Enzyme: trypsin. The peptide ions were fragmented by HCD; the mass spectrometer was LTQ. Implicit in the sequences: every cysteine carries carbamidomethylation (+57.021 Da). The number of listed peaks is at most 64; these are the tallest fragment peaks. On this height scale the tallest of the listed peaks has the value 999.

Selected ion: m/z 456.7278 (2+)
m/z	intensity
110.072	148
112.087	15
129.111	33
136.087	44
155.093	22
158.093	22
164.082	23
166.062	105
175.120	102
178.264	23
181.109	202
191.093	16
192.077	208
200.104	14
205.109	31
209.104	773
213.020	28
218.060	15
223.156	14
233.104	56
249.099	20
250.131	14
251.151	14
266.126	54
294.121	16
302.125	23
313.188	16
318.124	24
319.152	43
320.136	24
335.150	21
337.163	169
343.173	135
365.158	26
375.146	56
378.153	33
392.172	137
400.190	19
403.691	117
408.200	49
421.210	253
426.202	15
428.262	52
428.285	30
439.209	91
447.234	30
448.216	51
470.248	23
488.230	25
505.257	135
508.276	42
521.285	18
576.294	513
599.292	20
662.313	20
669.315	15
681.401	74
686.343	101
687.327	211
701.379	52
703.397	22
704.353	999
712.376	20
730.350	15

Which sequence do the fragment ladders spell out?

Precursor record: m/z 456.7278 | charge 2+ | neutral mass 911.441 Da.

Stepping through the y ions from the C-terminus, beginning from water plus a proton (19.018):
y1 175.120: +156.102 = R
y2 335.150: +160.030 = C(+57.02)
y3 392.172: +57.022 = G
y4 505.257: +113.085 = L/I
y5 576.294: +71.037 = A
y6 704.353: +128.059 = Q
Step from the last y ion to MH+: 208.10 = possibly A + H

b series from the N-terminal end, starting value H+ (1.007):
b2 209.104: +208.097 = possibly A + H
b3 337.163: +128.059 = Q
b4 408.200: +71.037 = A
b5 521.285: +113.085 = L/I
Last b ion to MH+ minus water: 373.15 = an unread stretch

Together the steps give [208.097]QALGCR, with each open stretch written as its mass. I and L are not distinguished.

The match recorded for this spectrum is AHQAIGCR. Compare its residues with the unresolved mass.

- AH: calculated 208.096, observed 208.097
Calculated mass 911.440 Da; observed 911.441 Da.

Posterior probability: 0.99
Annotation:
y1 175.120
y2 335.150
y3 392.172
y4 505.257
y5 576.294
y6 704.353
y7++ 421.210
b2 209.104
b3 337.163
b4 408.200
b5 521.285
y1-NH3 158.093
y2-NH3 318.124
y3-NH3 375.146
y4-NH3 488.230
y6-NH3 687.327
b2-H2O 191.093
b3-H2O 319.152
b3-NH3 320.136
a2 181.109
prec-NH3++ 448.216
GC internal 218.060
HQ internal 266.126
Imm-H 110.072
Imm-R-NH3 112.087
Probably co-isolated: QALEASHR, charge 2, m/z 456.24; its peaks: b2 200.104, b3 313.188, y4 470.248, y5 599.292, y6 712.376